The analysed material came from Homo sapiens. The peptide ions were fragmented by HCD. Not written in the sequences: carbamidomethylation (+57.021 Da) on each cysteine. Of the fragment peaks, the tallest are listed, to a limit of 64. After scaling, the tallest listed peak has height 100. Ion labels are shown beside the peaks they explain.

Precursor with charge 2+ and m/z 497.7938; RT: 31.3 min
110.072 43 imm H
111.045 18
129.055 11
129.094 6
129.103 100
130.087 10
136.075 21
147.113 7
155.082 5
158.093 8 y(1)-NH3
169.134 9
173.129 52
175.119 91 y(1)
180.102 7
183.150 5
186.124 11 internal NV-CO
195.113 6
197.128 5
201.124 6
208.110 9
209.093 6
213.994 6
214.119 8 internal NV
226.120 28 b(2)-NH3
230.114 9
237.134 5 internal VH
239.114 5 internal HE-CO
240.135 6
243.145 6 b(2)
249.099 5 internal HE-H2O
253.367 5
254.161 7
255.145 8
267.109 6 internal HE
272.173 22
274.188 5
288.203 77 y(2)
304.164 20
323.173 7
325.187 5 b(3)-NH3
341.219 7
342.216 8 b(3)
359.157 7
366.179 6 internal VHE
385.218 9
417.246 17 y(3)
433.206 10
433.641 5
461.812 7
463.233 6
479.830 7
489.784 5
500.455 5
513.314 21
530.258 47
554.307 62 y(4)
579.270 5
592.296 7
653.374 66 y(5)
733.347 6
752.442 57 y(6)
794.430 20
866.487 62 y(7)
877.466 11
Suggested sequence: KNVVHELR
Estimated confidence: firm
Precursor error: +1.1 ppm; Share of listed intensity explained: 50%; Bonds covered: 7 of 7; Stretches of unproven order: none